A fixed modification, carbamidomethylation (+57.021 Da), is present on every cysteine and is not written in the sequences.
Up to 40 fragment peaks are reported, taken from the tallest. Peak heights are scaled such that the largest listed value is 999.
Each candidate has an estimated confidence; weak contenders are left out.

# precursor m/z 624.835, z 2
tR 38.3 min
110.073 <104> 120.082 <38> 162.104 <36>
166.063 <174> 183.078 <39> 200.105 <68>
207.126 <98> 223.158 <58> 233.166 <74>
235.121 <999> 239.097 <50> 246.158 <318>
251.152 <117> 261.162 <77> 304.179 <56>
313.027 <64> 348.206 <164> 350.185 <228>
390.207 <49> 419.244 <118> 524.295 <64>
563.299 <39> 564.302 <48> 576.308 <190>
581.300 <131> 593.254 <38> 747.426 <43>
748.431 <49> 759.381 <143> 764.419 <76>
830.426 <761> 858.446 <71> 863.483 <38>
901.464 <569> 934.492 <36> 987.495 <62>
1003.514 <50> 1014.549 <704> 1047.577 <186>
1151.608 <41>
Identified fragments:
m/z 246.158: y2
m/z 830.426: y7
m/z 901.464: y8
m/z 1014.549: y9
m/z 1151.608: y10
m/z 576.308: y10^2
m/z 235.121: b2
m/z 348.206: b3
m/z 419.244: b4
m/z 1003.514: b9
m/z 207.126: a2
m/z 223.158: internal HL-CO
m/z 251.152: internal HL
m/z 110.073: imm H
Ranked matches:
1. PHLAPLQMDAR - 99%
Mods: none | Chemical formula: C54H89N17O15S | Backbone bonds with an ion: 5 of 10 | Source protein: AT-rich interactive domain-containing protein 3B (ARID3B, Q8IVW6) | Taxon: Homo sapiens | Observed mass: 1247.655 Da

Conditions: The material is from Homo sapiens. Which fragmentation method? HCD.